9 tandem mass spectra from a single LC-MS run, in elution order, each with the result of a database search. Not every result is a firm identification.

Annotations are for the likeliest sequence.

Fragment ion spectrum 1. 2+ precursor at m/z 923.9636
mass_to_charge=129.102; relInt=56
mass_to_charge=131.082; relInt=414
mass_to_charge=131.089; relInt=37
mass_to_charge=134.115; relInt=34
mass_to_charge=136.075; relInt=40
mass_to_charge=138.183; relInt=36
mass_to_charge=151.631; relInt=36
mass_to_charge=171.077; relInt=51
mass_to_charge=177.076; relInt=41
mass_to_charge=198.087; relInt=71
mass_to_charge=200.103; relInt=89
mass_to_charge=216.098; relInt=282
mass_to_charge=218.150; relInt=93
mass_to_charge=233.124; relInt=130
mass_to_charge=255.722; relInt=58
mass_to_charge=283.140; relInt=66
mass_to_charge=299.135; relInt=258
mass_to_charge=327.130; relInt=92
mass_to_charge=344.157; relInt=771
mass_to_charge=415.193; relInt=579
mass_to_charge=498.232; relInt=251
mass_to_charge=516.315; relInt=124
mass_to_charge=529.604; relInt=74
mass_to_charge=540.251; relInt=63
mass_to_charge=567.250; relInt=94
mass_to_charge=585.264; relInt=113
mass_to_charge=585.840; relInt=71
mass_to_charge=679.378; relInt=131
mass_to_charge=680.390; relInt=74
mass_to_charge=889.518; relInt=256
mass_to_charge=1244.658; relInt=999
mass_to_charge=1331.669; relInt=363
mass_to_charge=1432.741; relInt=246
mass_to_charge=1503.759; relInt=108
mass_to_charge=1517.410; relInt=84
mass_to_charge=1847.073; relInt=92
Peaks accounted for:
y2 +AK: 218.150
y5 +AQV: 516.315
y6 +Y: 679.378
y8 +PI: 889.518
y11 +PEE: 1244.658
y12 +S: 1331.669
y13 +T: 1432.741
y14 +A: 1503.759
b2 +[Carbamidomethyl]-TG: 216.098
b3 +Q: 344.157
b4 +A: 415.193
y1-H2O: 129.102
b2-H2O: 198.087
b3-NH3: 327.130
b5-H2O: 498.232
b6-H2O: 585.264
a1: 131.082
internal-QA: 200.103
Imm-Y: 136.075
Likeliest peptide: [Carbamidomethyl]-TGQATSPEEPIYAQVAK, probability 0.70; alternatively other, probability 0.30

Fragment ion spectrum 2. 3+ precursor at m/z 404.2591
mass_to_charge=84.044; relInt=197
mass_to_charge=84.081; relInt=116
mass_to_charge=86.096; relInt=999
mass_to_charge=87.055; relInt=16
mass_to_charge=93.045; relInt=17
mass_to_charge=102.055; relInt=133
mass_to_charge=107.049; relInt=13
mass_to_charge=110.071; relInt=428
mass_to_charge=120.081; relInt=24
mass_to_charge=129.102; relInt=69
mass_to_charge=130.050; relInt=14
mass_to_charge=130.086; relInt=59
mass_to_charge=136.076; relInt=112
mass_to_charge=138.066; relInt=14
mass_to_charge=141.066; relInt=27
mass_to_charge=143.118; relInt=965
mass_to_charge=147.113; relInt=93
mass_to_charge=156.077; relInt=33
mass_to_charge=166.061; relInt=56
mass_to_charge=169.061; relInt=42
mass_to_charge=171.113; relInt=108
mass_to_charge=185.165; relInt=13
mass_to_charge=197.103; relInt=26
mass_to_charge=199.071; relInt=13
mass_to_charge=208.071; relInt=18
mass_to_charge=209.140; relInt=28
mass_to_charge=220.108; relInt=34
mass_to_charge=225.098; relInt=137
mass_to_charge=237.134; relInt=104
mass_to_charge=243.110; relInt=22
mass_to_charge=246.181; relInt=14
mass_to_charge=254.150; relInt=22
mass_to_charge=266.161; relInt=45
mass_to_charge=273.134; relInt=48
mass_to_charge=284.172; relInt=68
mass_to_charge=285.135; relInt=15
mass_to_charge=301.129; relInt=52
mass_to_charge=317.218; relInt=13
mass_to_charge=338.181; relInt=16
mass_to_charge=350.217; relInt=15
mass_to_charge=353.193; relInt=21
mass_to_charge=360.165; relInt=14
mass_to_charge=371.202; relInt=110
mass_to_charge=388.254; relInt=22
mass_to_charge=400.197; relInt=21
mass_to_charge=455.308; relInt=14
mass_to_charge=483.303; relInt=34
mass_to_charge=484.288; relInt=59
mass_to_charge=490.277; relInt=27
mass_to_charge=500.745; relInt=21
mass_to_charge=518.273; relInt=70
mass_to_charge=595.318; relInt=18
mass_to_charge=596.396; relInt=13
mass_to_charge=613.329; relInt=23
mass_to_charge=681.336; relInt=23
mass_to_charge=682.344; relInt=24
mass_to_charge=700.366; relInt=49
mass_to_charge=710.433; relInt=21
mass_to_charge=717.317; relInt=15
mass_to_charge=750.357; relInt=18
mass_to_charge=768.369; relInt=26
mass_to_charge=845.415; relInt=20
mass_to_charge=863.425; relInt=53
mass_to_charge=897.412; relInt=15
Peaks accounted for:
y1 +K: 147.113
y2 +V: 246.181
y3 +A: 317.218
y4 +A: 388.254
b1 +[Carbamidomethyl]-L: 171.113
b4 +RGV: 483.303
b6 +LN: 710.433
y1-H2O: 129.102
y1-NH3: 130.086
a1: 143.118
a4: 455.308
Imm-K-NH3: 84.081
Imm-L/I: 86.096
Imm-N: 87.055
Likeliest peptide: [Carbamidomethyl]-LRGVLNIAAVK, probability 0.65; alternatively other, probability 0.35

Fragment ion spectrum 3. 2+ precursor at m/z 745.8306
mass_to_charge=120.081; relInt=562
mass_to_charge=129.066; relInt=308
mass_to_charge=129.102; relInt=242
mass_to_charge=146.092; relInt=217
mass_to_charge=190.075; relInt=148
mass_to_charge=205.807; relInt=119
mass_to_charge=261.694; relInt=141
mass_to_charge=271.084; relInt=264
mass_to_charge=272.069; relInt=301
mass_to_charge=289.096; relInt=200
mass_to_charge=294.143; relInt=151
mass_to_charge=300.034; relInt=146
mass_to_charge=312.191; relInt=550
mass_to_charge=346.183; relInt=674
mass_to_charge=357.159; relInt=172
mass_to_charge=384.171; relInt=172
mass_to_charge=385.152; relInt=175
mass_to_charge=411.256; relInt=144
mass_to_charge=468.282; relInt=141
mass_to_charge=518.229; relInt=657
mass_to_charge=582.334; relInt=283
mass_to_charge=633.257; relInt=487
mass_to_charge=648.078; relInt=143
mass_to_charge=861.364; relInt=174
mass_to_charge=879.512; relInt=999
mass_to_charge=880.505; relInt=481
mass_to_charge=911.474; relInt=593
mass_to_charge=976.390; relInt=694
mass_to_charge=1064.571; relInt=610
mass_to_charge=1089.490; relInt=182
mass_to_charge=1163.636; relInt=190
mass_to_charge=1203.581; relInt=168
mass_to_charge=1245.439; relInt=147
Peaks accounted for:
y3 +GNR: 346.183
y5 +GN[Deamidated]: 518.229
y6 +D: 633.257
y8 +EV: 861.364
y9 +D: 976.390
y10 +I: 1089.490
b2 +QC[Carbamidomethyl]: 289.096
b2-H2O: 271.084
b2-NH3: 272.069
b3-H2O: 384.171
b3-NH3: 385.152
Likeliest peptide: QC[Carbamidomethyl]LIDEVDGN[Deamidated]GNR, probability 0.98
Mods: carbamidomethylation on C2 and deamidation on N10 | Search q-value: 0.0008

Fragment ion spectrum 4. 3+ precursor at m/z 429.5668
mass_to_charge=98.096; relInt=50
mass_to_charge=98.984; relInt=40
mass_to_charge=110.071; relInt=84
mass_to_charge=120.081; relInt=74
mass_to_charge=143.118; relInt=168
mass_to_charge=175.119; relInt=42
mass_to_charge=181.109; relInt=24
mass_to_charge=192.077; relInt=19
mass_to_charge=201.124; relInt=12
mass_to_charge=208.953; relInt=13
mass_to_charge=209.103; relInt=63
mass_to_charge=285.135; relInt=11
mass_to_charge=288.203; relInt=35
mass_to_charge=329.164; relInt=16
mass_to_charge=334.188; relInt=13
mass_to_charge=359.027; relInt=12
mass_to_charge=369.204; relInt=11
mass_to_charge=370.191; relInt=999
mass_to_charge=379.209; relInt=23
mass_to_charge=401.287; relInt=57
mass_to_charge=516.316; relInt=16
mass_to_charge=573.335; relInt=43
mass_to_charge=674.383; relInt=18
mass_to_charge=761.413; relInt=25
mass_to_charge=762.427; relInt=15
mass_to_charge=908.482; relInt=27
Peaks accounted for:
y1 +R: 175.119
y2 +L: 288.203
y3 +L: 401.287
y4 +D: 516.316
y5 +G: 573.335
y6 +T: 674.383
y7 +S: 761.413
y8 +F: 908.482
b3 +[Carbamidomethyl]-IAH: 379.209
a1: 143.118
Imm-H: 110.071
Imm-F: 120.081
Likeliest peptide: [Carbamidomethyl]-IAHFSTGDLLR, probability 0.50; alternatively IAH[Carbamidomethyl]FSTGDLLR, probability 0.20; alternatively other, probability 0.30
Localization is not certain.

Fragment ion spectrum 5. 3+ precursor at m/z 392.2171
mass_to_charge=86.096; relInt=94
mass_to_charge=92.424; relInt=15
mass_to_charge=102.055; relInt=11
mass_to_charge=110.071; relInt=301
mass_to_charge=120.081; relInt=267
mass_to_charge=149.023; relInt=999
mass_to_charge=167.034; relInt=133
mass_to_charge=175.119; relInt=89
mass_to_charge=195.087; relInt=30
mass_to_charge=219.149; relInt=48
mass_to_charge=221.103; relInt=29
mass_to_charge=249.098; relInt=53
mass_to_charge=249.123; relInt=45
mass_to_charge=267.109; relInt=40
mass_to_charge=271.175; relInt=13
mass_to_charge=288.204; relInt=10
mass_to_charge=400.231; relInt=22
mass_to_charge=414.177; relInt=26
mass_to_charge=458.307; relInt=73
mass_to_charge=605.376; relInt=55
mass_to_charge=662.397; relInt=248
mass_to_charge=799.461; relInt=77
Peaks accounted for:
y1 +R: 175.119
y2 +I: 288.204
y4 +GL: 458.307
y5 +F: 605.376
y6 +G: 662.397
y7 +H: 799.461
y7²⁺: 400.231
y2-NH3: 271.175
a2: 219.149
internal-HG: 195.087
internal-EH-H2O: 249.098
internal-EH: 267.109
internal-FEH: 414.177
Imm-L/I: 86.096
Imm-E: 102.055
Imm-H: 110.071
Imm-F: 120.081
Likeliest peptide: VFEHGFGLIR, probability 0.99
Mods: none | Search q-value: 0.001

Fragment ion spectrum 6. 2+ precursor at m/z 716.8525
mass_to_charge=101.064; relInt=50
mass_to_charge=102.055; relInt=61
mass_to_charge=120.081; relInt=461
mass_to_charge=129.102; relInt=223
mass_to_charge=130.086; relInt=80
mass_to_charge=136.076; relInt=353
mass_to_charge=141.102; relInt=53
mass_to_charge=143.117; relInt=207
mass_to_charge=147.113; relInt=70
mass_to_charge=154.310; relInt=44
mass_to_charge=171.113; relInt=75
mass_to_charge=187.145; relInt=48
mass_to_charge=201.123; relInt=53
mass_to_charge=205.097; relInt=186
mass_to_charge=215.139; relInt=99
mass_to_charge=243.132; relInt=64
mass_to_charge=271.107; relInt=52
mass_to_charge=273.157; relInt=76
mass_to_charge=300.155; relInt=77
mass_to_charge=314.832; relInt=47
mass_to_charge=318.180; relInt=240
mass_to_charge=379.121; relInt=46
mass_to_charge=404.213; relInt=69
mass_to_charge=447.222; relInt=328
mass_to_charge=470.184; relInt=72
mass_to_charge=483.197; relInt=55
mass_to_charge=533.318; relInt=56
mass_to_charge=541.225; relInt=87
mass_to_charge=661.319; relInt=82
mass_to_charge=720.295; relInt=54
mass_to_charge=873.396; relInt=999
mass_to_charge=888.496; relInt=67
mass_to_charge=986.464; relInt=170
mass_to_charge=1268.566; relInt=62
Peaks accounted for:
y1 +K: 147.113
y3 +AE[Carbamidomethyl]: 404.213
y5 +EQ: 661.319
y7 +PD: 873.396
y8 +I: 986.464
b2 +FG: 205.097
b3 +I: 318.180
b4 +E: 447.222
y1-H2O: 129.102
y1-NH3: 130.086
b11-H2O: 1268.566
internal-GI-CO: 143.117
internal-GI: 171.113
internal-IE-CO: 215.139
internal-IE: 243.132
internal-GIE: 300.155
internal-PDEQ: 470.184
internal-PDEQA: 541.225
Imm-E: 102.055
Imm-F: 120.081
Likeliest peptide: FGIEIPDEQAE[Carbamidomethyl]K, probability 0.70; alternatively other, probability 0.30

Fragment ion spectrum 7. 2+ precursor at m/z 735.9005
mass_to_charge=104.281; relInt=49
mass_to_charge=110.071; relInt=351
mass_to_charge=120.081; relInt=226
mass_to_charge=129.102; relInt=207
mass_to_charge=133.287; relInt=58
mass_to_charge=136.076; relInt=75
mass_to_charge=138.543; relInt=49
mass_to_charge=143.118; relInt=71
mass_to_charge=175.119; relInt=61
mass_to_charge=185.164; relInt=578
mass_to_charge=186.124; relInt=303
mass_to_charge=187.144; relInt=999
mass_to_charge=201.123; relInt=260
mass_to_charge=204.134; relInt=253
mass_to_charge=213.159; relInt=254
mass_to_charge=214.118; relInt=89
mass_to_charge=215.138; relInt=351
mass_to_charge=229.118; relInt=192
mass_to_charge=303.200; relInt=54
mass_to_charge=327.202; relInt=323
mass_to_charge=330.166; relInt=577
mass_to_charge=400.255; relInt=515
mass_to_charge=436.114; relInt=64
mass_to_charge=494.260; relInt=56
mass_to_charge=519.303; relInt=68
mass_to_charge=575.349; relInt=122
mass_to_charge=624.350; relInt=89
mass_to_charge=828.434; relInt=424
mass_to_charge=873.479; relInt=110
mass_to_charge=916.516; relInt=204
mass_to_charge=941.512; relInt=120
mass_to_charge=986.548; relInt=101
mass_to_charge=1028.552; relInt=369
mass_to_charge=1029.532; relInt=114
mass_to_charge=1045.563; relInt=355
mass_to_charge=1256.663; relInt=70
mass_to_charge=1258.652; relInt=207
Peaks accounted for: no assignments
Likeliest peptide: unknown

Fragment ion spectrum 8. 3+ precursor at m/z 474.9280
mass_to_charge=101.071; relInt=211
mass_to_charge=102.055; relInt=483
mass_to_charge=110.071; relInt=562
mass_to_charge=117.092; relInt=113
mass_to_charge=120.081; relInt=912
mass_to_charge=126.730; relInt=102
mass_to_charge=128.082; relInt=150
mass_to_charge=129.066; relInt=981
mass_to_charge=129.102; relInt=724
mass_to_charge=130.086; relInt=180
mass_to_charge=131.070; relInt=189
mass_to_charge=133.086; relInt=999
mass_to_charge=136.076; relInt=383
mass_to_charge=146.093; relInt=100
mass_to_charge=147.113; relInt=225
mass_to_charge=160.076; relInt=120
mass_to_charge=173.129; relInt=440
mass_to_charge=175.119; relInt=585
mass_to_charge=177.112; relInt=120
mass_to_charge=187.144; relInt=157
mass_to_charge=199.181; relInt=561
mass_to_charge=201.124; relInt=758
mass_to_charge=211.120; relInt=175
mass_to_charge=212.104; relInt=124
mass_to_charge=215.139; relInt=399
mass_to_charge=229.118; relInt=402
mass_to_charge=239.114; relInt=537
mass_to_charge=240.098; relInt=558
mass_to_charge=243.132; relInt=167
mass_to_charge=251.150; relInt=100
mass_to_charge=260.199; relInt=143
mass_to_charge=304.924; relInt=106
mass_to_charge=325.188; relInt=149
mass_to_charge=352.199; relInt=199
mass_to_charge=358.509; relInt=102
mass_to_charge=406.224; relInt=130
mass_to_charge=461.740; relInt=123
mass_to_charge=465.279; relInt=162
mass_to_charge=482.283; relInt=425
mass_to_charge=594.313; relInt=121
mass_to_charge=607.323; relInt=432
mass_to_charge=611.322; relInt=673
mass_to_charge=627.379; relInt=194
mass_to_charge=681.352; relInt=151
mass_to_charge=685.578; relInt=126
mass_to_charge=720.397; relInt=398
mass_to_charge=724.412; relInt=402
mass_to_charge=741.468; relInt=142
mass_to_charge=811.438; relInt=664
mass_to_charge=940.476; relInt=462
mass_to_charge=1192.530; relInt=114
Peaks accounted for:
y1 +R: 175.119
y3 +H[Carbamidomethyl]L: 482.283
y4 +E: 611.322
y5 +L: 724.412
y6 +S: 811.438
y6²⁺: 406.224
y7 +E: 940.476
y7-H2O²⁺: 461.740
b2-H2O: 239.114
b2-NH3: 240.098
b3-H2O: 352.199
b4-H2O: 465.279
b6-H2O: 681.352
a1: 101.071
Imm-E: 102.055
Imm-H: 110.071
Likeliest peptide: QQILESLEH[Carbamidomethyl]LR, probability 0.75; alternatively other, probability 0.25

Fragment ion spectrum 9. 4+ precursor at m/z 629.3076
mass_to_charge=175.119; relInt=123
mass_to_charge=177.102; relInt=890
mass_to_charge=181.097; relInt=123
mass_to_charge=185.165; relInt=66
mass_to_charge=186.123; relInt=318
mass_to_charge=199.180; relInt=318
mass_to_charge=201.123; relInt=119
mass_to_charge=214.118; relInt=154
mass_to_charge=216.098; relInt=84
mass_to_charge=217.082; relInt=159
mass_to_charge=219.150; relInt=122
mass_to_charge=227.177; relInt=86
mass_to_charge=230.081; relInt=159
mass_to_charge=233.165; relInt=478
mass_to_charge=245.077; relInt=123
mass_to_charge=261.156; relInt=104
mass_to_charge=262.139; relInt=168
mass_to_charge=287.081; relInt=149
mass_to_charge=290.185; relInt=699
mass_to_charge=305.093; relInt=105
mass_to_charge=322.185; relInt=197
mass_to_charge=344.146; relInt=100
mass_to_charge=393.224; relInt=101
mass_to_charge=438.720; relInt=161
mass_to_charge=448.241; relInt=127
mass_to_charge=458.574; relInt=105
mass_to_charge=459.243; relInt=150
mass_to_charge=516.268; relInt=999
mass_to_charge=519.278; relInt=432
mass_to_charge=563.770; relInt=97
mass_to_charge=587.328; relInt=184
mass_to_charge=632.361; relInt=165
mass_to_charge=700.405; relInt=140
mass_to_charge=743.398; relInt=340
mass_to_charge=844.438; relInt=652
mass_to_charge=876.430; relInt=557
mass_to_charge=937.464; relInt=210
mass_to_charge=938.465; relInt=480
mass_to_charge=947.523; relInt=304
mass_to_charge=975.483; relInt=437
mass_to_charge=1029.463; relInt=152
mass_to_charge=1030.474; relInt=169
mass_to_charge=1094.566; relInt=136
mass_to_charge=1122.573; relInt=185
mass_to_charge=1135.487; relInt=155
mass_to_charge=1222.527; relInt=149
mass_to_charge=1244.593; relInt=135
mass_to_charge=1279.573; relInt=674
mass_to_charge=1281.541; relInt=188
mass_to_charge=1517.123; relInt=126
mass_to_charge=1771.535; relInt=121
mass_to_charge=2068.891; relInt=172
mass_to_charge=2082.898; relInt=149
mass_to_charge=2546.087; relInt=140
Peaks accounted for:
y1 +R: 175.119
y2 +F: 322.185
y3 +H: 459.243
y4 +G: 516.268
y6 +NI: 743.398
y7 +T: 844.438
y10 +SC[Carbamidomethyl]M: 1222.527
y11 +G: 1279.573
b3 +[Carbamidomethyl]-RPH: 448.241
b4 +A: 519.278
b5 +I: 632.361
b7 +DE: 876.430
b7²⁺: 438.720
b8 +V: 975.483
b9 +F: 1122.573
a9: 1094.566
internal-TN: 216.098
internal-DE-CO: 217.082
internal-DE: 245.077
internal-GSC[Carbamidomethyl]-H2O: 287.081
internal-GSC[Carbamidomethyl]: 305.093
internal-DEV: 344.146
Likeliest peptide: [Carbamidomethyl]-RPHAIDEVFIGSC[Carbamidomethyl]MTNIGHFR, probability 0.45; alternatively RPH[Carbamidomethyl]AIDEVFIGSC[Carbamidomethyl]MTNIGHFR, probability 0.25; alternatively other, probability 0.30
Localization is not certain.

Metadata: The study profiles the whole proteomes of 7 Helicobacter pylori strains by LC-MS/MS. It searches the data against a non-redundant tryptic peptide database built from 52 sequenced H. pylori genomes, so that strains without a sequenced genome can also be analysed. Strains are clustered by proteome profile and compared with genome-based clustering, and phosphorylation sites are identified. Recorded for this sample: organism: Helicobacter pylori. Digested with trypsin.